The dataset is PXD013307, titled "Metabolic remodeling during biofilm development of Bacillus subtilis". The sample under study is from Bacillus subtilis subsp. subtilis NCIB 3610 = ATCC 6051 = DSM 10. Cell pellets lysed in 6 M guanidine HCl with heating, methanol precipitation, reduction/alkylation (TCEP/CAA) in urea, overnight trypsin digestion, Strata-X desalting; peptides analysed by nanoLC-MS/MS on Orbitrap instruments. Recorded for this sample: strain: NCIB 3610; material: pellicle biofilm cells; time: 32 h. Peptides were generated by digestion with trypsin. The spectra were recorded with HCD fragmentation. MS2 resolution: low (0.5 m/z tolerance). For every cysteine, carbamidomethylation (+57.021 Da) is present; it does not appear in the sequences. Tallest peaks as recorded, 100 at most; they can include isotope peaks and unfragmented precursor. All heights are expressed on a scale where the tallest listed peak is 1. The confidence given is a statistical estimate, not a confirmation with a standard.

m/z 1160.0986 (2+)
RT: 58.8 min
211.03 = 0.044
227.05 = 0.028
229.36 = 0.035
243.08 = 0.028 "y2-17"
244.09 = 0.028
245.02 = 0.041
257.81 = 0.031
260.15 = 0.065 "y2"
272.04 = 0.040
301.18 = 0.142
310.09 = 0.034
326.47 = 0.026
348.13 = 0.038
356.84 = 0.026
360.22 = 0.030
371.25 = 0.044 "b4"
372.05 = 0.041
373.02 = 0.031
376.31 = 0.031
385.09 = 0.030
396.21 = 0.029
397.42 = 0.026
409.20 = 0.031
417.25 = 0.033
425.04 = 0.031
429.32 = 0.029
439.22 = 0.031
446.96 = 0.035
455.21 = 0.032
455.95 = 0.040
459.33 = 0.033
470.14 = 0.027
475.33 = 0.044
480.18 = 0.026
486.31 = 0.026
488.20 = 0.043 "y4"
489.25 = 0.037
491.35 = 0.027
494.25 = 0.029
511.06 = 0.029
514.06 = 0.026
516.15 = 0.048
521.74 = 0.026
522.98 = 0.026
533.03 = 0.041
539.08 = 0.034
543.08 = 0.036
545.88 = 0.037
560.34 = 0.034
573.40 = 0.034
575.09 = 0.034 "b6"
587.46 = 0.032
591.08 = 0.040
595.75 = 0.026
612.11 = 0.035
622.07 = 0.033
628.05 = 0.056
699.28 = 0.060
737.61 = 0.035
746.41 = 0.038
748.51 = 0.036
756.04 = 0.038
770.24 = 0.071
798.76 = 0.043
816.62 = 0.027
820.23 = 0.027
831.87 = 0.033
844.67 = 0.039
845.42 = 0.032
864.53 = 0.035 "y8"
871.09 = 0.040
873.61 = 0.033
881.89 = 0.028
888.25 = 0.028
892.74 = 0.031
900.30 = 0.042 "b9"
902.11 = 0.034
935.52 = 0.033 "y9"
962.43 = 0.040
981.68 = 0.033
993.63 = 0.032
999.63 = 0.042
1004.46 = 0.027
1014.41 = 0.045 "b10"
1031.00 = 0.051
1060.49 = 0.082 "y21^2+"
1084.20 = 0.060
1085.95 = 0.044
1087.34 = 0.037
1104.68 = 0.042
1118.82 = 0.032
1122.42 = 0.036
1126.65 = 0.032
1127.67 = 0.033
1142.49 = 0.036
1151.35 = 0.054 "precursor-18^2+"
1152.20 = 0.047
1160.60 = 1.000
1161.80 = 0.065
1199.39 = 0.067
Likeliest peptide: LSLGFGGHMNAIEGAASFAEVLK
Probability correct: 90%
Not ruled out: none close
Modified residues: none
Elemental formula: C104H163N27O31S
Monoisotopic mass: 2318.1729 Da
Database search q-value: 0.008
Protein: Protein YmaB (ymaB, P50619)
Organism: Bacillus subtilis